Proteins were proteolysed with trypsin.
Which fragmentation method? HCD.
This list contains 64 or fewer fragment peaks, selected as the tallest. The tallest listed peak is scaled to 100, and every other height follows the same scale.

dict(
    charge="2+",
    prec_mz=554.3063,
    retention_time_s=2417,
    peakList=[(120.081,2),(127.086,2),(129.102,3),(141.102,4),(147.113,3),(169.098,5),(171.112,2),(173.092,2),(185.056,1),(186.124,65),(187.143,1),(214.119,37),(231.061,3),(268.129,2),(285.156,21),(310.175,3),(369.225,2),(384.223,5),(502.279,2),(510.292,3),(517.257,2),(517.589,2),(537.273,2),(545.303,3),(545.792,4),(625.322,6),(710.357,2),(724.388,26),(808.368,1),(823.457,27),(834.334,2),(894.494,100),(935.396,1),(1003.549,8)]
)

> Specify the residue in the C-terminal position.
Residue: lysine (K).

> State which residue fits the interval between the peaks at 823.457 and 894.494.
With a residue mass of 71.037, alanine (A) matches the gap of 71.037.

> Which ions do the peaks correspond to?
147.113 = y1 +K, 310.175 = y2 +Y, 510.292 = y4 +SL, 625.322 = y5 +N(deam), 724.388 = y6 +V, 823.457 = y7 +V, 894.494 = y8 +A, 214.119 = b2 +NV, 285.156 = b3 +A, 384.223 = b4 +V, 129.102 = y1-H2O, 268.129 = b3-NH3, 186.124 = a2, 545.303 = p-H2O^2, 545.792 = p-NH3^2, 171.112 = internal VA

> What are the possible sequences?
NVAVVN(deam)SLYK
Match confidence: near certain
Next best: none